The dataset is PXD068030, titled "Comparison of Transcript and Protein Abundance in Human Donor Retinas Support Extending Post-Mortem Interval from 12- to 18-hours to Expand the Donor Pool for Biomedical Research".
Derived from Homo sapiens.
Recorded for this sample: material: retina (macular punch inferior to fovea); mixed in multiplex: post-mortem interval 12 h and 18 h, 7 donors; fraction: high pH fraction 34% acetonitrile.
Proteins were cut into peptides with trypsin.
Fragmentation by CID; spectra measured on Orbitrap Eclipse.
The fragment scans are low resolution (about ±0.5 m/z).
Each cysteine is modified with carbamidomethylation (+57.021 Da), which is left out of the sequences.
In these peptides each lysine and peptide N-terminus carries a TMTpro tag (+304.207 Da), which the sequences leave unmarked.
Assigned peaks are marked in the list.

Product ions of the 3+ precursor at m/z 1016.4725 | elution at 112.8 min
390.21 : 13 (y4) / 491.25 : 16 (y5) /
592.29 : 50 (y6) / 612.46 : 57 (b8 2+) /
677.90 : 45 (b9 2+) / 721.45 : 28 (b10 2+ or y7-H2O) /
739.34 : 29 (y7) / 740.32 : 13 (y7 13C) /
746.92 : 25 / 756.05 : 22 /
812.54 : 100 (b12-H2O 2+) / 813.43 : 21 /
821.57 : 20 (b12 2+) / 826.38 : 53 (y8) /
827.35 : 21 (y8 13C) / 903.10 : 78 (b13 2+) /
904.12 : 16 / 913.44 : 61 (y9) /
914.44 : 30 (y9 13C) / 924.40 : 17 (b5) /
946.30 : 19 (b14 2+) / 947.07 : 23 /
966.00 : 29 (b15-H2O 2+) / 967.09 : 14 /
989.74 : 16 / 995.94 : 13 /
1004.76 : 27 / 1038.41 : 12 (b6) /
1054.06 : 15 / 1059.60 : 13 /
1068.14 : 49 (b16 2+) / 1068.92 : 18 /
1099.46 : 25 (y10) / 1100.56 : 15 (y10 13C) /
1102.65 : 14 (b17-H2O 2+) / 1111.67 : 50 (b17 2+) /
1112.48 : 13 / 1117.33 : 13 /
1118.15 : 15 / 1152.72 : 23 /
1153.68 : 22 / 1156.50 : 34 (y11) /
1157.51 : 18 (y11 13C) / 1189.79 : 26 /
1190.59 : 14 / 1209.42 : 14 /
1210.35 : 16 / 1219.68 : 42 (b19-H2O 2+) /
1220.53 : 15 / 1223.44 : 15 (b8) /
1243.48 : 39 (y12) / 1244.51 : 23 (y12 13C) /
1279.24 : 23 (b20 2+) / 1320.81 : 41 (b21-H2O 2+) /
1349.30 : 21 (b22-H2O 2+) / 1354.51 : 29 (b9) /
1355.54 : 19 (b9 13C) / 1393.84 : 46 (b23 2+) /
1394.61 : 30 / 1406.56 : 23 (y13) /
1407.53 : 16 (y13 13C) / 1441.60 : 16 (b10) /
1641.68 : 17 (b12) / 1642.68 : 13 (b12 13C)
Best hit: EDDFLNNAMSSLYSGWSSFTTGASR
Probability correct: 99%
Modifications: only the fixed ones
Calculated monoisotopic mass: 3046.3939 Da
Precursor mass error: +0.6 ppm
Share of listed intensity explained: 75%
Cleavages seen: 16 of 24
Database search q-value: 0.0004
From protein: ADP-ribosylation factor GTPase-activating protein 1 (ARFGAP1, Q8N6T3)
Order taken from the database: E1-L5, N7-A8, S11-L12, G22-A23, S24-R25